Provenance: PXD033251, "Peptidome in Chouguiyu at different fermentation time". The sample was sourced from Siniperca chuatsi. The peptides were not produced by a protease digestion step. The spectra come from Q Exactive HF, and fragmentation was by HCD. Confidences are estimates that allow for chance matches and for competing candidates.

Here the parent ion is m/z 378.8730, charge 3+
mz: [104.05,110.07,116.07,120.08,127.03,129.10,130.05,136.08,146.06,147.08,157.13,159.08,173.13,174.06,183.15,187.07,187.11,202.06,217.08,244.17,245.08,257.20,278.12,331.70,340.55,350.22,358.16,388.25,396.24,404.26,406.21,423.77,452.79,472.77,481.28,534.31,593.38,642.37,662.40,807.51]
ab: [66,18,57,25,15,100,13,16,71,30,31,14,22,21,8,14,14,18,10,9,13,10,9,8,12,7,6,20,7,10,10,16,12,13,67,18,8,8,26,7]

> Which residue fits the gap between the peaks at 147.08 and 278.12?
The match is methionine (M): gap 131.04, residue mass 131.04.

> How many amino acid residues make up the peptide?
It has 9 residues.

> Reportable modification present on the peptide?
Yes, specifically acetylation on the N-terminus.

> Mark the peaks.
* 146.06 = a1
* 481.28 = y8^2+
* 104.05 = immonium M
* 147.08 = y1
* 662.40 = y5
* 174.06 = b1
* 388.25 = y6^2+
* 534.31 = y4
* 423.77 = y7^2+
* 159.08 = int(DA-CO)
* 187.07 = int(DA)
* 130.05 = y1-NH3
* 472.77 = y8-NH3^2+
* 406.21 = y3
* 257.20 = int(KK)
* 278.12 = y2
* 331.70 = y5^2+

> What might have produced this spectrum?
[+42.0106]-MDAIKKKMQ (99%)